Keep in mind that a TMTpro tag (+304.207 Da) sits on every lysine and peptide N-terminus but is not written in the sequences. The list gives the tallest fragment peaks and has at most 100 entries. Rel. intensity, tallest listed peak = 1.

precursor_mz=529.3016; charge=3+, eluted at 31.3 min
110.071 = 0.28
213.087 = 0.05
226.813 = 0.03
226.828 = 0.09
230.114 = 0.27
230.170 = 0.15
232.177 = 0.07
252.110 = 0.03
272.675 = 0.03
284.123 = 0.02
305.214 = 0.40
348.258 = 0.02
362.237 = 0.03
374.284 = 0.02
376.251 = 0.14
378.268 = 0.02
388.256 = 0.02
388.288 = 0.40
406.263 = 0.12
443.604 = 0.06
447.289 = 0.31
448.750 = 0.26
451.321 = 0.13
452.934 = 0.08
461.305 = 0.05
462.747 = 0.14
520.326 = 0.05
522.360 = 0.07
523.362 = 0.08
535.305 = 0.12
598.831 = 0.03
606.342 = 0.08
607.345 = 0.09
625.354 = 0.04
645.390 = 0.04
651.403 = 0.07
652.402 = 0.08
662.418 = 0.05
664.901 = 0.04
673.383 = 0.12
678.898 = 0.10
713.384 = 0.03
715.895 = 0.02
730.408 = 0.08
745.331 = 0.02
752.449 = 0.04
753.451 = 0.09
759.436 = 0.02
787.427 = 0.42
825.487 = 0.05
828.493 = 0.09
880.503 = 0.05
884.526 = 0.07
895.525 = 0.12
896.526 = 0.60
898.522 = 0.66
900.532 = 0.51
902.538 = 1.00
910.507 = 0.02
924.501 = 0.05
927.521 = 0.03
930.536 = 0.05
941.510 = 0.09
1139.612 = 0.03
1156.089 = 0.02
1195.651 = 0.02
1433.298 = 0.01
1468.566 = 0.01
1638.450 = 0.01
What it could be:
* AAPEGGHKPN (confidence 0.99)
Monoisotopic mass: 1584.8869 Da | Precursor error: -2.5 ppm | Cleavages seen: 7 of 9 | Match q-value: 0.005 | Observed mass: 1584.883 Da | Order not shown by the fragments: P3-E4, P9-N10
Fragment ions:
230.11  y2
662.42  y3
1139.61  y8
376.25  b1
447.29  b2
673.38  b4
730.41  b5
787.43  b6
462.75  b7(2+)
678.90  b8(2+)
213.09  y2-17
645.39  y3-17
448.75  y6-17(2+)
348.26  a1
759.44  a6
252.11  internal-GGH
284.12  internal-PEG
910.51  internal-PEGGHK
110.07  Imm-H
305.21  cleaved tag

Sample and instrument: Protein digestion was performed with trypsin. Tandem mass spectra were obtained on Orbitrap Fusion Lumos.